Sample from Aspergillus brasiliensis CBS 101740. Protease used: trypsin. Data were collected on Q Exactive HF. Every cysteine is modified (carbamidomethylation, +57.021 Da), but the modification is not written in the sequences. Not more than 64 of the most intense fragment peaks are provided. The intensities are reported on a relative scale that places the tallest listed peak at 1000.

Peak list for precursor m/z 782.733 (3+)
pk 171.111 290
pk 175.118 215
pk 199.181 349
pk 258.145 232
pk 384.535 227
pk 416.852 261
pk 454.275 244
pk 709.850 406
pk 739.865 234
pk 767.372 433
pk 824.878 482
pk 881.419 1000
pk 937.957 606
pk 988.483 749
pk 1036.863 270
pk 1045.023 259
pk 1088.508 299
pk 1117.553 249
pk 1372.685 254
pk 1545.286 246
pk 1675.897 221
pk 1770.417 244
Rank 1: IGSLTLIDDVNTGASENSDLRR (prob. 0.90)
PTMs: none
Bonds covered: 9 of 21
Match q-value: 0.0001
Protein: Vacuolar protein sorting-associated protein (ASPBRDRAFT_196577, A0A1L9UHF8)
Neutral mass: 2345.177 Da
Order taken from the database: I1-G2, V10-R21
Labelled peaks: b(2) at 171.111 | y(1) at 175.118 | b(3) at 258.145 | y(13)^2 at 709.850 | y(14)^2 at 767.372 | y(15)^2 at 824.878 | y(16)^2 at 881.419 | y(17)^2 at 937.957 | y(18)^2 at 988.483 | y(19)^2 at 1045.023